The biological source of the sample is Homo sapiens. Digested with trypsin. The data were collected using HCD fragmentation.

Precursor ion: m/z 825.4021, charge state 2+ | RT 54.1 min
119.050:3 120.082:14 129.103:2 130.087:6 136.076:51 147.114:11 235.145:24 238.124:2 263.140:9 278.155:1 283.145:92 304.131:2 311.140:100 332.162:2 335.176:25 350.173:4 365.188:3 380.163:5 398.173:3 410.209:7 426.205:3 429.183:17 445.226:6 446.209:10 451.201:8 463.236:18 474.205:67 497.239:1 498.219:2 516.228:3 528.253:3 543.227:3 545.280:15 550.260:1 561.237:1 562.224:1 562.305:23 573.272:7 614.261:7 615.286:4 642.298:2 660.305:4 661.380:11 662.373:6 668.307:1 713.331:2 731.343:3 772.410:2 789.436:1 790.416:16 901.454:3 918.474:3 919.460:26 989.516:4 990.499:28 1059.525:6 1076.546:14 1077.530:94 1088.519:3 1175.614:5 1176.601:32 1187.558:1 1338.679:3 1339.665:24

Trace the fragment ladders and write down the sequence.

The precursor is at m/z 825.4021, its charge is 2+, and its neutral mass is 1648.790 Da.

Here is the y series, read from the C-terminus and starting from water plus a proton (19.018):
y1 147.114: +128.096 = K
y2 278.155: +131.041 = M
y3 335.176: +57.021 = G
y4 463.236: +128.060 = Q
y5 562.305: +99.069 = V
y6 661.380: +99.075 = V
y7 790.416: +129.036 = perhaps E
y8 919.460: +129.044 = E
y9 990.499: +71.039 = A
y10 1077.530: +87.031 = S
y11 1176.601: +99.071 = V
y12 1339.665: +163.064 = Y
Going from the last y ion to the whole peptide (MH+): 310.13 = tentatively F + Y, order unknown

b-ion series, N-terminus onward, starting at 1.007 (a proton):
b2 311.140: +310.133 = tentatively F + Y, order unknown
b3 474.205: +163.065 = Y
b4 573.272: +99.067 = V
b5 660.305: +87.033 = S
b6 731.343: +71.038 = A
b 1187.558: +456.215 = a stretch that the mass alone does not identify

Partial sequence: (310.133 Da)YVSAE(129.036 Da)VVQGMK.

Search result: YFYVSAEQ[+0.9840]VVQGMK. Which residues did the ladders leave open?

310.133 = YF (calculated 310.132)
129.036 = Q[+0.9840] (calculated 129.043)
Calculated mass 1648.781 Da; observed 1648.790 Da.

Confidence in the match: 0.99
Ions assigned:
mz,ion
147.114,y1
278.155,y2
335.176,y3
463.236,y4
562.305,y5
661.380,y6
790.416,y7
919.460,y8
990.499,y9
1077.530,y10
1176.601,y11
1339.665,y12
311.140,b2
474.205,b3
573.272,b4
660.305,b5
731.343,b6
1187.558,b10
129.103,y1-H2O
130.087,y1-NH3
445.226,y4-H2O
545.280,y5-NH3
901.454,y8-H2O
1059.525,y10-H2O
642.298,b5-H2O
713.331,b6-H2O
283.145,a2
446.209,a3
235.145,internal YV-CO
263.140,internal YV
332.162,internal YVS-H2O
350.173,internal YVS
410.209,internal FYV
497.239,internal FYVS
120.082,immonium F
136.076,immonium Y